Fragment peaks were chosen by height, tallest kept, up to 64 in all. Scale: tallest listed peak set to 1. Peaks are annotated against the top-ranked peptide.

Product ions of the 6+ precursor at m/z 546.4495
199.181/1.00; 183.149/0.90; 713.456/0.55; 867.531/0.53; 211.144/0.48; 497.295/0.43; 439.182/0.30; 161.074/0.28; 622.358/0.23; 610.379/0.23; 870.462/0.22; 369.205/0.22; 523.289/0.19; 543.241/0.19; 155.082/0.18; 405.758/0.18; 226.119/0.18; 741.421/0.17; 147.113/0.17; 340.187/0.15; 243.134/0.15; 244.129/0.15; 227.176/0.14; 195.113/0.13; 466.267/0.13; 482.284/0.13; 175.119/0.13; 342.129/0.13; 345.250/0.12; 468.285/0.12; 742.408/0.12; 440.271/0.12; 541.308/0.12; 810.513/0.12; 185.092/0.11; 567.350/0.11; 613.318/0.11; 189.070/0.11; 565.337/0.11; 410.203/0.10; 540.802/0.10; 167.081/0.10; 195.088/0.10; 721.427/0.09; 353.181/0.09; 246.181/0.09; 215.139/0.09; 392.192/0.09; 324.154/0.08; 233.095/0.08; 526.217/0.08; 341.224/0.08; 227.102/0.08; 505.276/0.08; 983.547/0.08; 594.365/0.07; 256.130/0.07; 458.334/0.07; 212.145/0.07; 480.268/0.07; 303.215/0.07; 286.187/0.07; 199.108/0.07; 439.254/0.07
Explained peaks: y1 +K (147.113) | y2 +R (303.215) | y3 +H (440.271) | y4 +G (497.295) | y5 +L (610.379) | y6 +M (741.421) | y7 +E (870.462) | y8 +L (983.547) | y9²⁺ +P (540.802) | b2 +GM (189.070) | y2-NH3 (286.187) | y4-NH3 (480.268) | a2 (161.074) | y9²⁺ 13C (541.308)
Sequence: GMEDKDGLKPIIDKPPEDSQPLEMLGHRK
Confidence in the match: fairly confident
Close rivals: -
Mods: none; Calculated mass: 3272.6533 Da; Precursor mass error: +0.0 ppm; Share of listed intensity explained: 20%; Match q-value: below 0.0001; Neutral mass: 3272.653 Da
Probable second peptide in the scan: LIGPPSAIVVK/2 at m/z 547.35, with b2 (227.176) | y2 (246.181) | y3 (345.250) | y4 (458.334) | b6 (565.337) | y7 (713.456) | y8 (810.513) | y9 (867.531)

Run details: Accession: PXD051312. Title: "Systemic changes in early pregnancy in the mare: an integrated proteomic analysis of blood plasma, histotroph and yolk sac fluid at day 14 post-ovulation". The sample is from Equus caballus. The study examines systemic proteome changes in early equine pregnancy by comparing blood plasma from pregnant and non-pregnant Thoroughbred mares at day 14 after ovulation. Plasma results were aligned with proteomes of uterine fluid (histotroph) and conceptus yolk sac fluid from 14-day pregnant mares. Digestion of the proteins employed trypsin. Fragmentation method: HCD.